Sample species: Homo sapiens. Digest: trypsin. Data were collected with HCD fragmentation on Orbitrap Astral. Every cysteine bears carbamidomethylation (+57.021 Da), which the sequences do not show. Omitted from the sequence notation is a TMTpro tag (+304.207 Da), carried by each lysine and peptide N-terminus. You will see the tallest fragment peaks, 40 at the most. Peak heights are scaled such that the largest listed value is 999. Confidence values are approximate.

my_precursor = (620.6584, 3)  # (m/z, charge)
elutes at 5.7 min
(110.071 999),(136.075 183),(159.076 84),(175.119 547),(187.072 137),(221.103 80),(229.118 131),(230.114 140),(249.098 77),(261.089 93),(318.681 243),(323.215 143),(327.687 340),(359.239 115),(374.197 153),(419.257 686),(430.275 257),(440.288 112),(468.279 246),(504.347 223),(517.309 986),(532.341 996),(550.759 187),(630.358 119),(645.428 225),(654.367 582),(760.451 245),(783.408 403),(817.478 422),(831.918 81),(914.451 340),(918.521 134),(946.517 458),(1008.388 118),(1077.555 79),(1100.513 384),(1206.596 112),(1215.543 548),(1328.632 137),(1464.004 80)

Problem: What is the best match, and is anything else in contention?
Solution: NLLDGEMEHSAALR - 0.99

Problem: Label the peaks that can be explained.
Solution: 110.071 [imm. H], 159.076 [SA internal], 175.119 [y1], 187.072 [GE internal], 229.118 [LD internal], 230.114 [SAA internal], 261.089 [EM internal], 318.681 [y6-H2O++], 327.687 [y6++], 359.239 [y3], 419.257 [b1], 430.275 [y4], 504.347 [a2], 517.309 [y5], 532.341 [b2], 550.759 [y10++], 645.428 [b3], 654.367 [y6], 760.451 [b4], 783.408 [y7], 817.478 [b5], 914.451 [y8], 918.521 [a6], 946.517 [b6], 1077.555 [b7], 1100.513 [y10], 1206.596 [b8], 1215.543 [y11], 1328.632 [y12]

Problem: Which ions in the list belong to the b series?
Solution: b1, b2, b3, b4, b5, b6, b7 and b8.